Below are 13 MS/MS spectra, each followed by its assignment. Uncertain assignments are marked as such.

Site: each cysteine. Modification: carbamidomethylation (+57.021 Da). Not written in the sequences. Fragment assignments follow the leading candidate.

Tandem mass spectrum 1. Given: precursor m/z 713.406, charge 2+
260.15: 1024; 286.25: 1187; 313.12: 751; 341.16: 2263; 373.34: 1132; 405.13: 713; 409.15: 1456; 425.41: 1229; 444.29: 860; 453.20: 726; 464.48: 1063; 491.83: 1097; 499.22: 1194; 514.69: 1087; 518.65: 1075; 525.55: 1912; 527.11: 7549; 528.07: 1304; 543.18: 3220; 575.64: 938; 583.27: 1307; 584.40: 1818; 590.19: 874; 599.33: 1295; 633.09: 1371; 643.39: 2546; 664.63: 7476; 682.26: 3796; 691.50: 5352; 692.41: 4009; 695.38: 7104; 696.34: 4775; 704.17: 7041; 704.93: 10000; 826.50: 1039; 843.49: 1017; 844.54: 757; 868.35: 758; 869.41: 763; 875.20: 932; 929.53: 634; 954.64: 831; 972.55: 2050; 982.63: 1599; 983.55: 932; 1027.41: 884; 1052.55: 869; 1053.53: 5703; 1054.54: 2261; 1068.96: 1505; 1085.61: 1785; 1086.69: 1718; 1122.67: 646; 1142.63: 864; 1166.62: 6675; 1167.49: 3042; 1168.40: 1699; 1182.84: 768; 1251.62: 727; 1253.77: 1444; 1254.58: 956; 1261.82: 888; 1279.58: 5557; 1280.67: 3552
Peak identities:
  260.15 y2
  373.34 y3
  444.29 y4
  843.49 y7
  972.55 y8
  1085.61 y9
  543.18 y9^2+
  643.39 y11^2+
  341.16 b3
  583.27 b5
  868.35 b7
  982.63 b8
  491.83 b8^2+
  1053.53 b9
  1166.62 b10
  1279.58 b11
  826.50 y7-NH3
  313.12 a3
  1251.62 a11
  704.17 p-H2O^2+
  983.55 b8 iso1
  1054.54 b9 iso1
  1167.49 b10 iso1
  1280.67 b11 iso1
Proposed peptides:
1. [Delta:H(2)C(2)]-NSLLERENALLK | 0.85
Mods: an acetaldehyde adduct on the N-terminus
Protein: TSC22 domain family protein 2 (TSC22D2, O75157)
Organism: Homo sapiens

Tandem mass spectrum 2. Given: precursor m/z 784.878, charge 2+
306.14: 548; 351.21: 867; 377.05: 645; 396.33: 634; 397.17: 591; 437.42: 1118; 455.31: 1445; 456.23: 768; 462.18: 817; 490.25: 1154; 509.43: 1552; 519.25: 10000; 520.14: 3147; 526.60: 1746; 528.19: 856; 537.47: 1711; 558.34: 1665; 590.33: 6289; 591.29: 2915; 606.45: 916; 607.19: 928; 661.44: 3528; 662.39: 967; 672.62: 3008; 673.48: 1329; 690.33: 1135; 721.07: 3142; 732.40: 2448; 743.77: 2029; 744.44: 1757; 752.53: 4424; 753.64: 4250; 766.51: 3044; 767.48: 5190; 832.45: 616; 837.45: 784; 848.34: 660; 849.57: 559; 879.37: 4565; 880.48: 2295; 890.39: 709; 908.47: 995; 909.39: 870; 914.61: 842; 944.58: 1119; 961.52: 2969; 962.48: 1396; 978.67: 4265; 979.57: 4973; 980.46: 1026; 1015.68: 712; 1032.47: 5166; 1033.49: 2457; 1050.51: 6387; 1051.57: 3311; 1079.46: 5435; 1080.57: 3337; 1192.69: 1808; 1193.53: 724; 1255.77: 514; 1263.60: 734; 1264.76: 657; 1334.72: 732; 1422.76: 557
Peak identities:
  606.45 y6
  879.37 y9
  978.67 y10
  1079.46 y11
  1192.69 y12
  1263.60 y13
  1334.72 y14
  306.14 b3
  377.05 b4
  490.25 b5
  690.33 b7
  1422.76 b15
  961.52 y10-NH3
  732.40 y15-H2O^2+
  462.18 a5
  880.48 y9 iso1
  962.48 y10-NH3 iso1
  1080.57 y11 iso1
  1193.53 y12 iso1
  1264.76 y13 iso1
Proposed peptides:
1. SM[Oxidation]AALTVMAAAPAGM[Dioxidation]K | 0.45
2. SM[Oxidation]AALTVM[Dioxidation]AAAPAGMK | 0.40
Localization is not certain.
Protein: DNA-binding protein RFX7 (RFX7, Q2KHR2)
Organism: Homo sapiens

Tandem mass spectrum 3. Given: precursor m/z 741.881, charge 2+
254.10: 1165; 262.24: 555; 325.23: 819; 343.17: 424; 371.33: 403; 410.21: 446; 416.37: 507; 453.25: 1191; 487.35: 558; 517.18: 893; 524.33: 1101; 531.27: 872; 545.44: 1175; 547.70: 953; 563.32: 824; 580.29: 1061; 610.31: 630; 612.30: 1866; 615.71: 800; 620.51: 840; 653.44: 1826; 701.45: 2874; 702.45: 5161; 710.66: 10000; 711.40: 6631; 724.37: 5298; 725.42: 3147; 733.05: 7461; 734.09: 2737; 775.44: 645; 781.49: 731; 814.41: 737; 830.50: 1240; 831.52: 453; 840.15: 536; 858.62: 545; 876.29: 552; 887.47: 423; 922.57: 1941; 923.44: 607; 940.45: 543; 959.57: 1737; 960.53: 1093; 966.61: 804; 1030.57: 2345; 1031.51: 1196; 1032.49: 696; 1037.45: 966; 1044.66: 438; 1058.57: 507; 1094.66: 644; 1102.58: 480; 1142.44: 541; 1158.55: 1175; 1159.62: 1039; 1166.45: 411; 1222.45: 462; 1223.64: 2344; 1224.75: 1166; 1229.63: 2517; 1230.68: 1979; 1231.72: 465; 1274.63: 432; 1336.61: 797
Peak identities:
  702.45 y6
  830.50 y7
  959.57 y8
  1030.57 y9
  1158.55 y10
  1229.63 y11
  254.10 b2
  325.23 b3
  453.25 b4
  524.33 b5
  653.44 b6
  781.49 b7
  966.61 b9
  1094.66 b10
  1223.64 b11
  1336.61 b12
  371.33 y3-H2O
  733.05 p-H2O^2+
  831.52 y7 iso1
  960.53 y8 iso1
  1031.51 y9 iso1
  1159.62 y10 iso1
  1224.75 b11 iso1
  1230.68 y11 iso1
Proposed peptides:
1. [Delta:H(2)C(2)]-VQAQAEQGQQELK | 0.85
Mods: an acetaldehyde adduct on the N-terminus
Protein: Kinesin-like protein KIFC1 (KIFC1, Q9BW19)
Organism: Homo sapiens

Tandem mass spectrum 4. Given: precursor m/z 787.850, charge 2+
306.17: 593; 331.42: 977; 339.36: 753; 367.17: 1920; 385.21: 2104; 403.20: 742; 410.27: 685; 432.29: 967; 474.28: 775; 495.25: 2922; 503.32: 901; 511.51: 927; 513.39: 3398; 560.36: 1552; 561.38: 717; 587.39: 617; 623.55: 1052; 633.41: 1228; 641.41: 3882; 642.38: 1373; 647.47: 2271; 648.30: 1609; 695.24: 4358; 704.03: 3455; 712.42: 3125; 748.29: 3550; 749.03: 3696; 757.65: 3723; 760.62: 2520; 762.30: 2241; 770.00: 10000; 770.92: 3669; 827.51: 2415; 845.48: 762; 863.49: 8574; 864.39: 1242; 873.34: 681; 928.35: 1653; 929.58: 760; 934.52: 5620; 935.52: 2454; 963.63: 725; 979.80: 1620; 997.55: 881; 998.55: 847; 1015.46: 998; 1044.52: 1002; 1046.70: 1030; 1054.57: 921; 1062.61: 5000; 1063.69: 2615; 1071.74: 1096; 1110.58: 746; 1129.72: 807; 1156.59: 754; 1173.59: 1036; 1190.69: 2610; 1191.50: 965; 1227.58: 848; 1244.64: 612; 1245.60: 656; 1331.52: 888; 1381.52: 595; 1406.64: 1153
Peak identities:
  331.42 y3
  503.32 y5
  560.36 y6
  647.47 y7
  748.29 y8
  863.49 y9
  432.29 y9^2+
  934.52 y10
  1062.61 y11
  1190.69 y12
  1406.64 y14
  704.03 y14^2+
  385.21 b4
  513.39 b5
  641.41 b6
  712.42 b7
  827.51 b8
  1015.46 b10
  1129.72 b12
  1244.64 b13
  1331.52 b14
  845.48 y9-H2O
  1173.59 y12-NH3
  495.25 b5-H2O
  997.55 b10-H2O
  1054.57 b11-H2O
  1227.58 b13-NH3
  1044.52 y11-H2O or a11
  561.38 y6 iso1
  642.38 b6 iso1
  864.39 y9 iso1
  935.52 y10 iso1
  1063.69 y11 iso1
  1191.50 y12 iso1
Proposed peptides:
1. [Delta:H(2)C(2)]-AASEQQADTSGGDSPK | 0.85
Mods: an acetaldehyde adduct on the N-terminus
Protein: Forkhead box protein K1 (FOXK1, P85037)
Organism: Homo sapiens

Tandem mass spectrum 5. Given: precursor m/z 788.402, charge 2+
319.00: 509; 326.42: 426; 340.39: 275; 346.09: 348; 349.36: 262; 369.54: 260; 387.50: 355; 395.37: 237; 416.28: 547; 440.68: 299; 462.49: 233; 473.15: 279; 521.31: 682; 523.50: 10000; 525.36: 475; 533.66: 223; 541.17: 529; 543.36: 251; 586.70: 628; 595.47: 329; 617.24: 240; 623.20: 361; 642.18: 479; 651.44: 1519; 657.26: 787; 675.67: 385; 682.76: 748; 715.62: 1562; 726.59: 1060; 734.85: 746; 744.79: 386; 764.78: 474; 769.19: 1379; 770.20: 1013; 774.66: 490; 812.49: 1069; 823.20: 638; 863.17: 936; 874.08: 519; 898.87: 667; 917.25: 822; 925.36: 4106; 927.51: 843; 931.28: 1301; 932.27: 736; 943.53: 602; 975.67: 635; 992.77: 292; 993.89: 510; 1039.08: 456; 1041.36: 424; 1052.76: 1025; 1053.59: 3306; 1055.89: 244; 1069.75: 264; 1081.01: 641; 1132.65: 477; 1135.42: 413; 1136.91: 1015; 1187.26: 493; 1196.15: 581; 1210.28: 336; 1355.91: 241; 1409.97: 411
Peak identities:
  523.50 y5
  651.44 y6
  326.42 y6^2+
  927.51 y8
  521.31 b4
  812.49 b6
  925.36 b7
  1053.59 b8
  1132.65 b9-H2O
Proposed peptides:
1. [Delta:H(2)C(2)]-FAEFQYLQPGPPR | 0.90
Mods: an acetaldehyde adduct on the N-terminus
Protein: Cell cycle and apoptosis regulator protein 2 (CCAR2, Q8N163)
Organism: Homo sapiens

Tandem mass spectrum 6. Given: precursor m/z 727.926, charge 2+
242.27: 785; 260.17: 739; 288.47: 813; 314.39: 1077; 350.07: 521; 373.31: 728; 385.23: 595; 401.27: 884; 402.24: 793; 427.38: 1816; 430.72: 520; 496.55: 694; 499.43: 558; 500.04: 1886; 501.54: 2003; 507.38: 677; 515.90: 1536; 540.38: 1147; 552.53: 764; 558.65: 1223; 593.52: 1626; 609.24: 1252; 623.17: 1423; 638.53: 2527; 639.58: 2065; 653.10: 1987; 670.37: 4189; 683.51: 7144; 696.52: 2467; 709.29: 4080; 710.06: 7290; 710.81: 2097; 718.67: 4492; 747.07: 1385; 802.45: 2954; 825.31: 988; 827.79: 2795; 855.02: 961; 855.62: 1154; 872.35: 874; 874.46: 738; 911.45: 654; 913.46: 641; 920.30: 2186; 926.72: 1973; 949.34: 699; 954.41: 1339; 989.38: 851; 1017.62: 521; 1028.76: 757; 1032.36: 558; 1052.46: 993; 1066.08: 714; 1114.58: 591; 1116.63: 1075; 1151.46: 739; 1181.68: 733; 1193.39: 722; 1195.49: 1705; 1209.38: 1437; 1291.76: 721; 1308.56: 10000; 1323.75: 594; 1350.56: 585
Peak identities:
  260.17 y2
  373.31 y3
  802.45 y7
  540.38 b5
  653.10 b6
  954.41 b9
  1195.49 b11
  1308.56 b12
  1291.76 b12-NH3
  718.67 p-H2O^2+
Proposed peptides:
1. [Delta:H(2)C(2)]-GTIEILSDVQLIK | 0.90
Mods: an acetaldehyde adduct on the N-terminus

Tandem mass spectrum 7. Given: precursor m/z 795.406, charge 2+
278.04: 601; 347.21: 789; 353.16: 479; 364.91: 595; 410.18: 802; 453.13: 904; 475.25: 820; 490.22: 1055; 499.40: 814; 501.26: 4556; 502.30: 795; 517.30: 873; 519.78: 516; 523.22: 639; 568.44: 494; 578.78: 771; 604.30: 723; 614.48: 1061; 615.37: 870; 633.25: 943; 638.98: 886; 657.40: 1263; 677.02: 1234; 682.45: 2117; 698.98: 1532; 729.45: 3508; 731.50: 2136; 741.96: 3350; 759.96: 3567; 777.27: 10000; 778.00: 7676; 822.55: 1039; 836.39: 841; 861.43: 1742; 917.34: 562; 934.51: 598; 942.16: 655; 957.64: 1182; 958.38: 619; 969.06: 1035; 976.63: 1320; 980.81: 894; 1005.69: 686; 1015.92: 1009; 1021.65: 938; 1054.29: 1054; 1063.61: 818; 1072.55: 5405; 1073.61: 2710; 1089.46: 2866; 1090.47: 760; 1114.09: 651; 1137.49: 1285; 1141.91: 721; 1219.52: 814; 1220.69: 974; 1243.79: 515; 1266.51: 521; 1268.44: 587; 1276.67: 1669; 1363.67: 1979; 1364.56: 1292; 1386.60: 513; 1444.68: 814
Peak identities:
  501.26 y5
  614.48 y6
  729.45 y7
  957.64 y9
  1072.55 y10
  1219.52 y11
  1276.67 y12
  638.98 y12^2+
  1363.67 y13
  682.45 y13^2+
  633.25 b6
  861.43 b8
  1089.46 b10
  353.16 b4-H2O
  958.38 b9-H2O
  490.22 a5
  502.30 y5 iso1
  1073.61 y10 iso1
  1090.47 b10 iso1
  1364.56 y13 iso1
Proposed peptides:
1. [Delta:H(2)C(2)]-LSSGFDDIDLPSAVK | 0.80

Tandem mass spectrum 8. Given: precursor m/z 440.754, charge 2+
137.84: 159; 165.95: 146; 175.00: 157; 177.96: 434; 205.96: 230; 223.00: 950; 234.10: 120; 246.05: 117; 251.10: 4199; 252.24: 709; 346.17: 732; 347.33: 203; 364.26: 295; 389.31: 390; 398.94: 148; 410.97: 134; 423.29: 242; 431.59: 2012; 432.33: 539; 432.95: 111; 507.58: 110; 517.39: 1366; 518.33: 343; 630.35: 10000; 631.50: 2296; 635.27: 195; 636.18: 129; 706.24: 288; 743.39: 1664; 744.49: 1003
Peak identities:
  389.31 y3
  517.39 y4
  630.35 y5
  743.39 y6
  251.10 b2
  364.26 b3
  635.27 b5
  706.24 b6
  346.17 b3-H2O
  223.00 a2
  431.59 p-H2O^2+
  518.33 y4 iso1
  631.50 y5 iso1
  744.49 y6 iso1
Proposed peptides:
1. HLLQE[Methyl]AR | 0.90
Mods: methylation on E5
Protein: Protein transport protein Sec16A (SEC16A, O15027)
Organism: Homo sapiens

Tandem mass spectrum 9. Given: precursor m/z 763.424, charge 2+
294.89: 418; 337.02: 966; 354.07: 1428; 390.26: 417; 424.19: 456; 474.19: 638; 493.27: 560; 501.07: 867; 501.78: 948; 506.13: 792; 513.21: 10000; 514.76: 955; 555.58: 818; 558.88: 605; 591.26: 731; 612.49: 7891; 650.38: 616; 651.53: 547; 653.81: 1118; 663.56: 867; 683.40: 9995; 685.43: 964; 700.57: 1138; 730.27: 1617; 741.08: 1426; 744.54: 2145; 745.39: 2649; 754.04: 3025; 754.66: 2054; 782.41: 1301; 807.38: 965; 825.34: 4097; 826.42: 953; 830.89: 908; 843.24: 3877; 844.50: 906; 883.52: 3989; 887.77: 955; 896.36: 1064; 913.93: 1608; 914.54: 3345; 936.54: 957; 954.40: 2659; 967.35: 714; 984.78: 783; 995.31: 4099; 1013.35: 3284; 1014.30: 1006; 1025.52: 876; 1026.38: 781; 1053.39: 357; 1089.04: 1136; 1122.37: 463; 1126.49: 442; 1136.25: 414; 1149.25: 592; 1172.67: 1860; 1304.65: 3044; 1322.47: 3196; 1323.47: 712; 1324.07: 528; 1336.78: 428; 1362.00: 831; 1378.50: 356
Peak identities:
  513.21 y5
  612.49 y6
  683.40 y7
  782.41 y8
  883.52 y9
  954.40 y10
  1025.52 y11
  1172.67 y12
  354.07 b2
  501.07 b3
  843.24 b7
  914.54 b8
  1013.35 b9
  1322.47 b12
  936.54 y10-H2O
  825.34 b7-H2O
  896.36 b8-H2O
  995.31 b9-H2O
  1304.65 b12-H2O
  754.04 p-H2O^2+
  826.42 b7-H2O iso1
  1014.30 b9 iso1
  1323.47 b12 iso1
Proposed peptides:
1. YW[Trp->Kynurenin]FAATVAVPLVGK | 0.90
Mods: oxidation to kynurenine on W2
Protein: Derlin-1 (DERL1, Q9BUN8)
Organism: Homo sapiens

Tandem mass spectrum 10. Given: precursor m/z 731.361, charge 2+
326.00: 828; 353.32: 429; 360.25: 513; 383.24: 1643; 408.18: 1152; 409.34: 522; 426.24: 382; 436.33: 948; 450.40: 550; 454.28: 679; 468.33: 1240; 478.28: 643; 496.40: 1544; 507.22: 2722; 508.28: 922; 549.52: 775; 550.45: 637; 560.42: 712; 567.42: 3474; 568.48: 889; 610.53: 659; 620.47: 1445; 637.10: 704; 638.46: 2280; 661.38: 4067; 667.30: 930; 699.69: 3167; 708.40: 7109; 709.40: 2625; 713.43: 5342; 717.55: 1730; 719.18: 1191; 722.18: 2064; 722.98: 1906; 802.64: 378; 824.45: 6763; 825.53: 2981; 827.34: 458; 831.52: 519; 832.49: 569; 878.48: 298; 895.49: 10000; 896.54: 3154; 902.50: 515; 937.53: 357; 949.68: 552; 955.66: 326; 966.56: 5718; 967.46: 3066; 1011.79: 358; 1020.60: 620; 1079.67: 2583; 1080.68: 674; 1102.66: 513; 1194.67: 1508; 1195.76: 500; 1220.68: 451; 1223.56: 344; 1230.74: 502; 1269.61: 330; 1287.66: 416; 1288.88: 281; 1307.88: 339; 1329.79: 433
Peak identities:
  360.25 y3
  507.22 y4
  824.45 y6
  895.49 y7
  966.56 y8
  1079.67 y9
  1194.67 y10
  1307.88 y11
  383.24 b4
  496.40 b5
  567.42 b6
  638.46 b7
  955.66 b9
  1102.66 b10
  1230.74 b11
  1287.66 b12
  708.40 y5-NH3
  878.48 y7-NH3
  478.28 b5-H2O
  549.52 b6-H2O
  620.47 b7-H2O
  937.53 b9-H2O
  1269.61 b12-H2O
  468.33 a5
  610.53 a7
  508.28 y4 iso1
  568.48 b6 iso1
  709.40 y5-NH3 iso1
  825.53 y6 iso1
  896.54 y7 iso1
  967.46 y8 iso1
  1080.68 y9 iso1
  1195.76 y10 iso1
Proposed peptides:
1. GPLDLAAVW[Dioxidation]M[Oxidation]QGR | 0.90
Mods: dioxidation on W9 and oxidation on M10
Protein: RecQ-mediated genome instability protein 2 (RMI2, Q96E14)
Organism: Homo sapiens

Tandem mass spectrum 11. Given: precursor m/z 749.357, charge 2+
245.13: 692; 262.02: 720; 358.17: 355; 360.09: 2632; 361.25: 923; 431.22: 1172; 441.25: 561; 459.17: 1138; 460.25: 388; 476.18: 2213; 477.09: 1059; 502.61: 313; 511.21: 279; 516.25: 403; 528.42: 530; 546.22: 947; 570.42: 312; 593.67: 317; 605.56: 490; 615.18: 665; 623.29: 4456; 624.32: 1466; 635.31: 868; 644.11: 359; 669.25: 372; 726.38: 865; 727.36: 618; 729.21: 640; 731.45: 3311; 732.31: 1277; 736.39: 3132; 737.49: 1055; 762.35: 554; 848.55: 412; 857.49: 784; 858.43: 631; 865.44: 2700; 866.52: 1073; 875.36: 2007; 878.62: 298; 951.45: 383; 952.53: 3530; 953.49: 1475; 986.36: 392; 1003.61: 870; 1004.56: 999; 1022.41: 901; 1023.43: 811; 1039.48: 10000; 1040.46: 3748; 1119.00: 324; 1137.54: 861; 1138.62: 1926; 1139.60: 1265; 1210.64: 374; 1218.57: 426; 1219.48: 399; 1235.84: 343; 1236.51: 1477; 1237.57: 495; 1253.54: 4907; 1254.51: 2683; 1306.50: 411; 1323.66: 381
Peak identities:
  262.02 y2
  361.25 y3
  476.18 y4
  623.29 y5
  736.39 y6
  865.44 y7
  952.53 y8
  1039.48 y9
  1138.62 y10
  1253.54 y11
  360.09 b3
  459.17 b4
  546.22 b5
  762.35 b7
  875.36 b8
  1022.41 b9
  1137.54 b10
  1236.51 b11
  1323.66 b12
  441.25 b4-H2O
  615.18 b6-H2O
  857.49 b8-H2O
  1218.57 b11-H2O
  1306.50 b12-NH3
  431.22 a4
  460.25 b4 iso1
  624.32 y5 iso1
  737.49 y6 iso1
  866.52 y7 iso1
  953.49 y8 iso1
  1040.46 y9 iso1
  1139.60 y10 iso1
  1219.48 b11-H2O iso1
  1237.57 b11 iso1
  1254.51 y11 iso1
Proposed peptides:
1. TE[Methyl]DVSSEIFDVSR | 0.90
Mods: methylation on E2
Protein: TSC22 domain family protein 2 (TSC22D2, O75157)
Organism: Homo sapiens

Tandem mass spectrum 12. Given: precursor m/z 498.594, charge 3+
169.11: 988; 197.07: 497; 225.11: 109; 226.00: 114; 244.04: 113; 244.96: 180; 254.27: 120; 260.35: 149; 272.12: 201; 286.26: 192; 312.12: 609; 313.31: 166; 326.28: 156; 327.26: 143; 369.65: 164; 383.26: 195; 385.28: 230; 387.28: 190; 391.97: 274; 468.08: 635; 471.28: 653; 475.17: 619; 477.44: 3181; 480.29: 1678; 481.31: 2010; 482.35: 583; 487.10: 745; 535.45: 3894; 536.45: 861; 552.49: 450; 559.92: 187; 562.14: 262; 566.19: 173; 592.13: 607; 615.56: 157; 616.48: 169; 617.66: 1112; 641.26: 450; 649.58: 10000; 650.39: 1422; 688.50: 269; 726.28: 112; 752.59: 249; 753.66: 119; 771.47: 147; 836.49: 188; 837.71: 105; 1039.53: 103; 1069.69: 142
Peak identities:
  688.50 y6
  487.10 y8^2+
  535.45 y9^2+
  592.13 y10^2+
  649.58 y11^2+
  197.07 b2
  312.12 b3
  617.66 b11^2+
  169.11 a2
Proposed peptides:
1. [Delta:H(2)C(2)]-AVDIPHM[Oxidation]DIEALK | 0.80

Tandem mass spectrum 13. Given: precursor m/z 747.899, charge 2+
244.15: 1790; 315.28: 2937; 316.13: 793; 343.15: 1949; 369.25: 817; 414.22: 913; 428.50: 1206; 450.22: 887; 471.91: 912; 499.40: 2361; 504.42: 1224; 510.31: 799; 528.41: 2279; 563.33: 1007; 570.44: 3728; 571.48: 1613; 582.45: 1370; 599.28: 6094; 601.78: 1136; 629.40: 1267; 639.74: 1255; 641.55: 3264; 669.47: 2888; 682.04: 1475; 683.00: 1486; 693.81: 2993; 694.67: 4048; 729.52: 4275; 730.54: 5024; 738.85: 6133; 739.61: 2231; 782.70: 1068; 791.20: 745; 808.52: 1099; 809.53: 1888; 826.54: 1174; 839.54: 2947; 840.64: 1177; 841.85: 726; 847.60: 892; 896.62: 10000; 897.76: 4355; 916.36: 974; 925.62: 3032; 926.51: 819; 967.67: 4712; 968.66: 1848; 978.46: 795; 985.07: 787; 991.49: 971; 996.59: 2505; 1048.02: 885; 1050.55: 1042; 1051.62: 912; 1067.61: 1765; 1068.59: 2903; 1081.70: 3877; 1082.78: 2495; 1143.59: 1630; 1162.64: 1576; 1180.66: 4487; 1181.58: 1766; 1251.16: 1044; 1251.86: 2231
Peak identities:
  244.15 y2
  315.28 y3
  428.50 y4
  499.40 y5
  570.44 y6
  669.47 y7
  782.70 y8
  839.54 y9
  896.62 y10
  967.67 y11
  1081.70 y12
  343.15 b4
  414.22 b5
  528.41 b6
  599.28 b7
  826.54 b10
  925.62 b11
  996.59 b12
  1067.61 b13
  1180.66 b14
  510.31 b6-H2O
  808.52 b10-H2O
  978.46 b12-H2O
  1050.55 b13-NH3
  1162.64 b14-H2O
  738.85 p-H2O^2+
  571.48 y6 iso1
  840.64 y9 iso1
  897.76 y10 iso1
  926.51 b11 iso1
  968.66 y11 iso1
  1082.78 y12 iso1
  1181.58 b14 iso1
Proposed peptides:
1. [Delta:H(2)C(2)]-SGDGANAGGLVAAIAPK | 0.85
Mods: an acetaldehyde adduct on the N-terminus
Protein: Zinc finger protein 609 (ZNF609, O15014)
Organism: Homo sapiens

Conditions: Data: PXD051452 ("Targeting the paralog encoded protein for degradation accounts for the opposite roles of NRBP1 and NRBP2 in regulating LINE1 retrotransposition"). The sample derives from Homo sapiens. Protein digestion was performed with trypsin. Fragment tolerance: 0.5 m/z.